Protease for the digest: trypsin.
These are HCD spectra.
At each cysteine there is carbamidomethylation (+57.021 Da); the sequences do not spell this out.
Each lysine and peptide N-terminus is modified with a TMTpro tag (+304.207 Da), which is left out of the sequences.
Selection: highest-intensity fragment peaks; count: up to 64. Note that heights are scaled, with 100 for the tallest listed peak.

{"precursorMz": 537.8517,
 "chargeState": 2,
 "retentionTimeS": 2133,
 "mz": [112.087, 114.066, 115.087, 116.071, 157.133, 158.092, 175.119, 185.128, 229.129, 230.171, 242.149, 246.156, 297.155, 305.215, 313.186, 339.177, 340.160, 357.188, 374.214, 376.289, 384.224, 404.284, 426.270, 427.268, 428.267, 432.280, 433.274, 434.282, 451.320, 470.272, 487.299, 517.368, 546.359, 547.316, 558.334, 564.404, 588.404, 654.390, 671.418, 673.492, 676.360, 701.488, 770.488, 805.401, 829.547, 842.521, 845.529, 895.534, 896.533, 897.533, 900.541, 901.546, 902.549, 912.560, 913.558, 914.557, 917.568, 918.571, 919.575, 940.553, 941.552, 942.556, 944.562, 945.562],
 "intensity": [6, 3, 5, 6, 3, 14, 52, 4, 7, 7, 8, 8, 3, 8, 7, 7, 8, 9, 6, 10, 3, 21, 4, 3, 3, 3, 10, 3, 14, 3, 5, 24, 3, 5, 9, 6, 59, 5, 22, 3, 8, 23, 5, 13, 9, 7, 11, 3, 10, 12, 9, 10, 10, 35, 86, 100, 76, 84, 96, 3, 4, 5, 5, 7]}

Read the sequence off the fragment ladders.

The precursor ion (m/z 537.8517, charge 2+) has a neutral mass of 1073.689 Da.

With water plus a proton (19.018) as the starting point, the y ladder from the C-terminus reads:
y1 175.119: +156.101 = R
y2 246.156: +71.037 = A
y3 374.214: +128.058 = Q
y4 487.299: +113.085 = L/I
y5 558.334: +71.035 = A
y6 671.418: +113.084 = L/I
From the last y ion up to MH+: 403.28 = V with the terminal +304.21

b ions, from the N-terminus, starting at a proton (1.007):
b1 404.284: +403.277 = V with the terminal +304.21
b2 517.368: +113.084 = L/I
b3 588.404: +71.036 = A
b4 701.488: +113.084 = L/I
b5 829.547: +128.059 = Q
Subtract the last b ion from the whole peptide (MH+, less water): 227.14 = a mass that would fit A + R, or L/I + N, or Q + V

VLALQAR is the matched peptide, and its calculated mass is 1073.688 Da. The mass differences alone cannot distinguish L from I.

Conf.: 99%
Labelled peaks:
- 175.12: y_1
- 246.16: y_2
- 374.21: y_3
- 487.30: y_4
- 558.33: y_5
- 671.42: y_6
- 404.28: b_1
- 517.37: b_2
- 588.40: b_3
- 701.49: b_4
- 829.55: b_5
- 158.09: y_1-NH3
- 229.13: y_2-NH3
- 357.19: y_3-NH3
- 470.27: y_4-NH3
- 654.39: y_6-NH3
- 376.29: a_1
- 673.49: a_4
- 313.19: int. ALQ
- 384.22: int. ALQA
- 426.27: int. LALQ
- 112.09: imm. R-NH3
- 305.22: cleaved tag